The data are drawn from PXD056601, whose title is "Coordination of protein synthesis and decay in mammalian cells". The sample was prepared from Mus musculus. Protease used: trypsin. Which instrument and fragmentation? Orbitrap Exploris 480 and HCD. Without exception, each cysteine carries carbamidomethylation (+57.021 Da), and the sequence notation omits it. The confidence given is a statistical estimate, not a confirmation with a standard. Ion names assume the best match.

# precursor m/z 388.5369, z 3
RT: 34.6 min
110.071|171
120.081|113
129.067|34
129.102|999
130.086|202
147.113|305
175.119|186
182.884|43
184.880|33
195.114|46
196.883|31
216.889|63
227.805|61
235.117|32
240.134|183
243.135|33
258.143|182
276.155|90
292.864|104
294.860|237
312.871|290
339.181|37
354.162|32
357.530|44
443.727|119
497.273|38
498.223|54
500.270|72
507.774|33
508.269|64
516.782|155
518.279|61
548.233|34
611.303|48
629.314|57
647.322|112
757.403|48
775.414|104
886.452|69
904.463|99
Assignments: 147.113 (y(1) +K), 276.155 (y(2) +E), 518.279 (y(4) +EL), 647.322 (y(5) +E), 775.414 (y(6) +K), 904.463 (y(7) +E), 516.782 (y(8)++ +K), 129.102 (y(1)-H2O), 130.086 (y(1)-NH3), 258.143 (y(2)-H2O), 500.270 (y(4)-H2O), 629.314 (y(5)-H2O), 757.403 (y(6)-H2O), 886.452 (y(7)-H2O), 443.727 (y(7)-H2O++), 507.774 (y(8)-H2O++), 508.269 (y(8)-NH3++)
Candidates:
  MKEKEELEK, 99%
PTMs: none | Elemental formula: C49H86N12O18S | Share of listed intensity explained: 59% | Backbone bonds with an ion: 7 of 8 | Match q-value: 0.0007 | Protein: Eukaryotic translation initiation factor 5B (Eif5b, Q05D44) | Residues: 254-262 | Organism: Mus musculus | Precursor neutral mass: 1162.589 Da | Order not shown by the fragments: E6-L7